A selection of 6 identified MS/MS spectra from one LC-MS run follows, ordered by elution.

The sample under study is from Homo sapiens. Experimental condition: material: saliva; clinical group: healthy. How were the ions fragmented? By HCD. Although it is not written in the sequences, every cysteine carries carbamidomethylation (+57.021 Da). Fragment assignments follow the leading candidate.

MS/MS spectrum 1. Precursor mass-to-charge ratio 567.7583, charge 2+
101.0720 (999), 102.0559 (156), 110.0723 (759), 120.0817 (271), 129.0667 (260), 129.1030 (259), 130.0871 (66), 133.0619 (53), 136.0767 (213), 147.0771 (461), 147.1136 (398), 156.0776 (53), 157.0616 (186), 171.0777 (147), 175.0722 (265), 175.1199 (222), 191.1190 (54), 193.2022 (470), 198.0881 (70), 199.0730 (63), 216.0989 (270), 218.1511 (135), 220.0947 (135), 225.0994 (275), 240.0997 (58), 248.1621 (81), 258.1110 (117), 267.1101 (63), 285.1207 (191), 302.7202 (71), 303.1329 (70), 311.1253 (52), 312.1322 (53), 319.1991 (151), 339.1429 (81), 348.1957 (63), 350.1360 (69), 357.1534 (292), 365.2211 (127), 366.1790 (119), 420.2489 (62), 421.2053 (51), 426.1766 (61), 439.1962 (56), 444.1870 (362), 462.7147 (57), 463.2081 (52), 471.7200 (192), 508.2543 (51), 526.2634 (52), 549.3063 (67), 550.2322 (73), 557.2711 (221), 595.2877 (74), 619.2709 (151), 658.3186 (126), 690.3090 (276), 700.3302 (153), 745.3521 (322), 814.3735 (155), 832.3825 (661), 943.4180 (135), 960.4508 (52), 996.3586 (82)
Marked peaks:
m/z 133.0619: y1 +N
m/z 220.0947: y2 +S
m/z 357.1534: y3 +H
m/z 444.1870: y4 +S
m/z 557.2711: y5 +L
m/z 658.3186: y6 +T
m/z 745.3521: y7 +S
m/z 832.3825: y8 +S
m/z 960.4508: y9 +Q
m/z 175.0722: b2 +SS
m/z 303.1329: b3 +Q
m/z 339.1429: y3-H2O
m/z 426.1766: y4-H2O
m/z 814.3735: y8-H2O
m/z 943.4180: y9-NH3
m/z 471.7200: y9-H2O^2+
m/z 157.0616: b2-H2O
m/z 285.1207: b3-H2O
m/z 147.0771: a2
m/z 198.0881: int(SQ-H2O)
m/z 216.0989: int(SQ)
m/z 225.0994: int(SH)
m/z 312.1322: int(SHS)
m/z 101.0720: Q immonium
m/z 110.0723: H immonium
Rank 1: SSQSSTLSHSN 0.99
Theoretical neutral mass: 1133.4949 Da

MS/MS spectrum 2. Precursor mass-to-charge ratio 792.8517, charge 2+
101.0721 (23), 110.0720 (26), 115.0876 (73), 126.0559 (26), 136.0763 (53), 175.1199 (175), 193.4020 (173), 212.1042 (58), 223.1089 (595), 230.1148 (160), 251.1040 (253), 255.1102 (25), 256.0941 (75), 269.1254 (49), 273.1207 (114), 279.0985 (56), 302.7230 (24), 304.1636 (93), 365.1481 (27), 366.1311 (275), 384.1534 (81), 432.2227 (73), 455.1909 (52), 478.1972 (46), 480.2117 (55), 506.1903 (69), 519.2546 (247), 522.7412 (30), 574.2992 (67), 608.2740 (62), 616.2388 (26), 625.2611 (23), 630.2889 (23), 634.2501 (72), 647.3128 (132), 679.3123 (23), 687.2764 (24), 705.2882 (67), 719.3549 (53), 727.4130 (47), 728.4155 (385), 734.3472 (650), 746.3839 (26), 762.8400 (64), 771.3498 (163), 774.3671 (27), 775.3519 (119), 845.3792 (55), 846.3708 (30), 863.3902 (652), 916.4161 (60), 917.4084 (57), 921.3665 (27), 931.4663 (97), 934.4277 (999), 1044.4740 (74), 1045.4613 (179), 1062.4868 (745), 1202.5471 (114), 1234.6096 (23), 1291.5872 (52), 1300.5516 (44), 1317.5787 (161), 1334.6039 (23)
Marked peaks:
m/z 175.1199: y1 +R
m/z 304.1636: y2 +E
m/z 432.2227: y3 +Q
m/z 519.2546: y4 +S
m/z 647.3128: y5 +Q
m/z 734.3472: y6 +S
m/z 863.3902: y7 +E
m/z 934.4277: y8 +A
m/z 1062.4868: y9 +Q
m/z 1334.6039: y11 +DR[+0.9840]
m/z 251.1040: b2 +SY
m/z 366.1311: b3 +D
m/z 630.2889: y5-NH3
m/z 845.3792: y7-H2O
m/z 846.3708: y7-NH3
m/z 916.4161: y8-H2O
m/z 917.4084: y8-NH3
m/z 1044.4740: y9-H2O
m/z 1045.4613: y9-NH3
m/z 522.7412: y9-H2O^2+
m/z 1202.5471: y10-NH3
m/z 1317.5787: y11-NH3
m/z 506.1903: b4-NH3
m/z 634.2501: b5-NH3
m/z 705.2882: b6-NH3
m/z 921.3665: b8-NH3
m/z 223.1089: a2
m/z 273.1207: int(DR[+0.9840])
m/z 279.0985: int(YD)
m/z 101.0721: Q immonium
m/z 136.0763: Y immonium
Rank 1: SYDR[+0.9840]QAESQSQER 0.99
Theoretical neutral mass: 1583.6812 Da

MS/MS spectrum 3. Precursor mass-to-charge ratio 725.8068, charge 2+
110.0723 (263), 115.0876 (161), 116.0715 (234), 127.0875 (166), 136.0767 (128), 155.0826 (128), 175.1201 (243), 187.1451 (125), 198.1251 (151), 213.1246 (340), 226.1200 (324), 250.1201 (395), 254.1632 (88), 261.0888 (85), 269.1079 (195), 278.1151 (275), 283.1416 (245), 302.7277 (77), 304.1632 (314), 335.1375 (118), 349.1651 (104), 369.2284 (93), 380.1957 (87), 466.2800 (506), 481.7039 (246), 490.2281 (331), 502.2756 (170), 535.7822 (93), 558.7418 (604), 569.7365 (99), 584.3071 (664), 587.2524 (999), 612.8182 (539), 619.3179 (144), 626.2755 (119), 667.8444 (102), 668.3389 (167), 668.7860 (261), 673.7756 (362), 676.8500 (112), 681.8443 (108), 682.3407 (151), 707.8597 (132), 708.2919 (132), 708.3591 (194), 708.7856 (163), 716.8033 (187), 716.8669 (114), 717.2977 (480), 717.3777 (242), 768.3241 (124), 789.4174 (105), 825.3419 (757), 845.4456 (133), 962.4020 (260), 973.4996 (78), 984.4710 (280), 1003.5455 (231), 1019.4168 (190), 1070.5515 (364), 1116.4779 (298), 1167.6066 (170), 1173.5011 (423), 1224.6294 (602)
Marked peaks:
m/z 175.1201: y1 +R
m/z 304.1632: y2 +E
m/z 490.2281: y4 +GE
m/z 768.3241: y6 +YD
m/z 825.3419: y7 +G
m/z 962.4020: y8 +H
m/z 481.7039: y8^2+
m/z 1019.4168: y9 +G
m/z 1116.4779: y10 +P
m/z 558.7418: y10^2+
m/z 1173.5011: y11 +G
m/z 587.2524: y11^2+
m/z 668.7860: y12^2+ +Y
m/z 278.1151: b2 +NY
m/z 335.1375: b3 +G
m/z 626.2755: b6 +PGH
m/z 261.0888: b2-NH3
m/z 250.1201: a2
m/z 716.8033: parent-H2O^2+
m/z 717.2977: parent-NH3^2+
m/z 127.0875: int(GP-CO)
m/z 155.0826: int(GP)
m/z 349.1651: int(GPGH)
m/z 110.0723: H immonium
m/z 136.0767: Y immonium
Rank 1: NYGPGHGYDGEER 0.99
Theoretical neutral mass: 1449.5909 Da

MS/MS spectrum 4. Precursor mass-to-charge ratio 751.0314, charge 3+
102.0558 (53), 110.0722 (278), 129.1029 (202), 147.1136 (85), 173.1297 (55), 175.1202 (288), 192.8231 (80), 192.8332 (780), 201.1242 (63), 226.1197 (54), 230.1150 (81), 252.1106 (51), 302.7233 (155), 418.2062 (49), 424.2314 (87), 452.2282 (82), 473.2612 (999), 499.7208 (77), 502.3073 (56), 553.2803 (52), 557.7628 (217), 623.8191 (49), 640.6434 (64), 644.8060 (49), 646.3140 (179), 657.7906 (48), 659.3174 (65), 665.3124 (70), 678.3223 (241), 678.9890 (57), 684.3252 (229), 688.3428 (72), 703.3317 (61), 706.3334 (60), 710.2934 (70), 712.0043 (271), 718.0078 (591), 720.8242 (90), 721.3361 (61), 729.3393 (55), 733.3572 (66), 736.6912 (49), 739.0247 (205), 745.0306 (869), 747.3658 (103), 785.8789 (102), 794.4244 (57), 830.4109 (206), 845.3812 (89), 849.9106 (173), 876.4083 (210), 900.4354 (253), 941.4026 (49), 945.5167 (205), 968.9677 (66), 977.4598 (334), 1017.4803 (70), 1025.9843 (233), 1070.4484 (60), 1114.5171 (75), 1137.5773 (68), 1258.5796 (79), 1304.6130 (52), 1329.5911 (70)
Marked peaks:
m/z 175.1202: y1 +R
m/z 418.2062: y3 +QD
m/z 646.3140: y5 +VE
m/z 747.3658: y6 +T
m/z 876.4083: y7 +E
m/z 977.4598: y8 +T
m/z 1114.5171: y9 +H
m/z 557.7628: y9^2+
m/z 1258.5796: y11 +GS
m/z 665.3124: y12^2+ +A
m/z 729.3393: y13^2+ +Q
m/z 785.8789: y14^2+ +I
m/z 849.9106: y15^2+ +Q
m/z 900.4354: y16^2+ +T
m/z 968.9677: y17^2+ +H
m/z 1025.9843: y19^2+ +GG
m/z 684.3252: y19^3+
m/z 718.0078: y20^3+ +T
m/z 201.1242: b2 +VT
m/z 452.2282: b5 +GGH
m/z 553.2803: b6 +T
m/z 794.4244: b8 +QI
m/z 1137.5773: b12
m/z 688.3428: b14^2+ +HT
m/z 720.8242: y13-NH3^2+
m/z 1017.4803: y19-NH3^2+
m/z 173.1297: a2
m/z 424.2314: a5
m/z 745.0306: parent-H2O^3+
m/z 230.1150: int(TQ)
m/z 252.1106: int(GGH)
m/z 102.0558: E immonium
m/z 110.0722: H immonium
Rank 1: VTGGHTQIQAGSHTETVEQDR 0.99
Theoretical neutral mass: 2250.0625 Da

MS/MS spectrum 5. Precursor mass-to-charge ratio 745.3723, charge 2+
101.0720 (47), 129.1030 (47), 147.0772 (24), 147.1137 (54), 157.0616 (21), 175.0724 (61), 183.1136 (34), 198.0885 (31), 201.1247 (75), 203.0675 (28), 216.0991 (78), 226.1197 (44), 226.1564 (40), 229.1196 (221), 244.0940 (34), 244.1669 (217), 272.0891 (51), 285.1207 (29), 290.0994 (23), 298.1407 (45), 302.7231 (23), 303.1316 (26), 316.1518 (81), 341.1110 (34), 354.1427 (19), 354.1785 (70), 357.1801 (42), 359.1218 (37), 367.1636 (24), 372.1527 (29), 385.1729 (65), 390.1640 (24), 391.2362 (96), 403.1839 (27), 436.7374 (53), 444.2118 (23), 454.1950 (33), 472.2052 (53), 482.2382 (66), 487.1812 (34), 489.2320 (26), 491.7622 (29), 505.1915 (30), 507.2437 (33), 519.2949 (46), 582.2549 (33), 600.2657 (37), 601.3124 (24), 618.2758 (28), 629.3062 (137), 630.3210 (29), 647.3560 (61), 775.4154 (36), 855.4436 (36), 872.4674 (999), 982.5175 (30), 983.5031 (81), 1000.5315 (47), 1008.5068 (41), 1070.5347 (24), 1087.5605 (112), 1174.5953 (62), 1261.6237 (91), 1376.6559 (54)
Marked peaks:
m/z 147.1137: y1 +K
m/z 244.1669: y2 +P
m/z 391.2362: y3 +F
m/z 519.2949: y4 +Q
m/z 647.3560: y5 +Q
m/z 775.4154: y6 +Q
m/z 872.4674: y7 +P
m/z 436.7374: y7^2+
m/z 1000.5315: y8 +Q
m/z 1087.5605: y9 +S
m/z 1174.5953: y10 +S
m/z 1261.6237: y11 +S
m/z 1376.6559: y12 +D
m/z 229.1196: b2 +ID
m/z 316.1518: b3 +S
m/z 403.1839: b4 +S
m/z 618.2758: b6 +SQ
m/z 129.1030: y1-H2O
m/z 226.1564: y2-H2O
m/z 855.4436: y7-NH3
m/z 983.5031: y8-NH3
m/z 1070.5347: y9-NH3
m/z 298.1407: b3-H2O
m/z 385.1729: b4-H2O
m/z 472.2052: b5-H2O
m/z 600.2657: b6-H2O
m/z 201.1247: a2
m/z 147.0772: int(SS-CO)
m/z 157.0616: int(SS-H2O)
m/z 175.0724: int(SS)
m/z 198.0885: int(SQ-H2O)
m/z 203.0675: int(DS)
m/z 216.0991: int(SQ)
m/z 226.1197: int(QP)
m/z 272.0891: int(DSS-H2O)
m/z 285.1207: int(SSQ-H2O)
m/z 290.0994: int(DSS)
m/z 303.1316: int(SSQ)
m/z 354.1785: int(QPQ)
m/z 390.1640: int(SSSQ)
m/z 482.2382: int(QPQQ)
m/z 629.3062: int(PQQQF)
m/z 101.0720: Q immonium
Rank 1: IDSSSQPQQQFPK 0.99
Theoretical neutral mass: 1488.7209 Da

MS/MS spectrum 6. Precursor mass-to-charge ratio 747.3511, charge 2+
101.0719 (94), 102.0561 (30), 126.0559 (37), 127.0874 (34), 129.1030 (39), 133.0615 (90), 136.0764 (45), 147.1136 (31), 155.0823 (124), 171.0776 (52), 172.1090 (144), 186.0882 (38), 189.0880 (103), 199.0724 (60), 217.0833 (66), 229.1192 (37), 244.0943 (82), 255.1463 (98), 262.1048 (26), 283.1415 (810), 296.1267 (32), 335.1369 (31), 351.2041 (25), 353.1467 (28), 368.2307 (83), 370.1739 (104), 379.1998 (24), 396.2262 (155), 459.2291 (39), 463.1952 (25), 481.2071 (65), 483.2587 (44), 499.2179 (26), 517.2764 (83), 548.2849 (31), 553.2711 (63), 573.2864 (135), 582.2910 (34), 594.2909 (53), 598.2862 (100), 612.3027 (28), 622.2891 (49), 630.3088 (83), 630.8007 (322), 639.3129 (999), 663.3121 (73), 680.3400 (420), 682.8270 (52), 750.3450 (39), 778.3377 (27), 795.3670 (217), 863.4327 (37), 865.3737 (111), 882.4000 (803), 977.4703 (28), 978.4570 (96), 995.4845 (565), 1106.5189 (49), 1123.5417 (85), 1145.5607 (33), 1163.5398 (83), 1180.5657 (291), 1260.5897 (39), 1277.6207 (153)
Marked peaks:
m/z 133.0615: y1 +N
m/z 262.1048: y2 +E
m/z 517.2764: y4 +RV
m/z 680.3400: y5 +Y
m/z 795.3670: y6 +D
m/z 882.4000: y7 +S
m/z 995.4845: y8 +L
m/z 1123.5417: y9 +Q
m/z 1180.5657: y10 +G
m/z 1277.6207: y11 +P
m/z 639.3129: y11^2+
m/z 682.8270: y12^2+ +S
m/z 217.0833: b2 +ES
m/z 499.2179: b5 +PGQ
m/z 612.3027: b6 +L
m/z 244.0943: y2-H2O
m/z 663.3121: y5-NH3
m/z 778.3377: y6-NH3
m/z 865.3737: y7-NH3
m/z 977.4703: y8-H2O
m/z 978.4570: y8-NH3
m/z 1106.5189: y9-NH3
m/z 553.2711: y9-H2O^2+
m/z 1163.5398: y10-NH3
m/z 1260.5897: y11-NH3
m/z 630.3088: y11-H2O^2+
m/z 630.8007: y11-NH3^2+
m/z 199.0724: b2-H2O
m/z 296.1267: b3-H2O
m/z 353.1467: b4-H2O
m/z 481.2071: b5-H2O
m/z 594.2909: b6-H2O
m/z 102.0561: a1
m/z 189.0880: a2
m/z 127.0874: int(PG-CO)
m/z 155.0823: int(PG)
m/z 186.0882: int(GQ)
m/z 229.1192: int(VE)
m/z 283.1415: int(PGQ)
m/z 370.1739: int(SPGQ)
m/z 396.2262: int(PGQL)
m/z 483.2587: int(PGQLS)
m/z 548.2849: int(YRVE)
m/z 598.2862: int(PGQLSD)
m/z 101.0719: Q immonium
m/z 136.0764: Y immonium
Rank 1: ESPGQLSDYRVEN 0.99
Theoretical neutral mass: 1492.6794 Da